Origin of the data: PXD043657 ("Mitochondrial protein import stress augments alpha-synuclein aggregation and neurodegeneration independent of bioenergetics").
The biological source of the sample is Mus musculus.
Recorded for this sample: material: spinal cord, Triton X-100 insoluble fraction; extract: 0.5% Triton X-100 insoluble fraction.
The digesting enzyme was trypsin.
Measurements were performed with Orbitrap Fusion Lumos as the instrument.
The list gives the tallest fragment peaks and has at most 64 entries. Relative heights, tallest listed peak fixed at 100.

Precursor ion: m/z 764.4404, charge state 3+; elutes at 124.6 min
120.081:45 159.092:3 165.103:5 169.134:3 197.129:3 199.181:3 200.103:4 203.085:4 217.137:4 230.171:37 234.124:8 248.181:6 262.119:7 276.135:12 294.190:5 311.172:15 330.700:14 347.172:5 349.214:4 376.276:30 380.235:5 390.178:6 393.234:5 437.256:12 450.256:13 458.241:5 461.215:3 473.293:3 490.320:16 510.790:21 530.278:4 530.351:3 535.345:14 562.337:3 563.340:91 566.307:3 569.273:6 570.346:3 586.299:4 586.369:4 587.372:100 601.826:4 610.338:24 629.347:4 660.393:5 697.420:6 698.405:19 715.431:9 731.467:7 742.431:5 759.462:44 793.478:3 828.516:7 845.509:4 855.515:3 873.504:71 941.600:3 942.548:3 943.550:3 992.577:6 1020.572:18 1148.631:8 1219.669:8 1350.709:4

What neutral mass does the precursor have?
It is 2290.299 Da, since (m/z − 1.00728) × 3 gives that value.

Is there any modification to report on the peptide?
Reportable modification: yes; a TMT 6/10/11-plex tag on the N-terminus and a TMT 6/10/11-plex tag on K16.

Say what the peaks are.
587.372 → y3+
563.340 → b3+
873.504 → b6+
120.081 → F immonium
759.462 → b5+
230.171 → intact tag
376.276 → y1+
698.405 → y4-NH3+
1020.572 → b7+
490.320 → y2+
311.172 → int PVN
535.345 → a3+
450.256 → b2+
276.135 → int FQ
715.431 → y4+
1219.669 → b9+
1148.631 → b8+
234.124 → int NF-CO
828.516 → y5+
262.119 → int NF
731.467 → a5+
697.420 → y4-H2O+
390.178 → int NFQ
992.577 → a7+
393.234 → b1+
294.190 → y3++
458.241 → int PVNF
660.393 → b4+
347.172 → int FQA
845.509 → a6+
203.085 → int AM
200.103 → int QA
586.299 → int PVNFQ
1350.709 → b10+
169.134 → int PV-CO
473.293 → y2-NH3+
461.215 → int NFQA
570.346 → y3-NH3+
941.600 → y6+
197.129 → int PV

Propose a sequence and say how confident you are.
[+229.1629]-YGLPVNFQAMLLQPNK[+229.1629]
Posterior probability: 99%
Not ruled out: none

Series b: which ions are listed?
b1, b2, b3, b4, b5, b6, b7, b8, b9 and b10.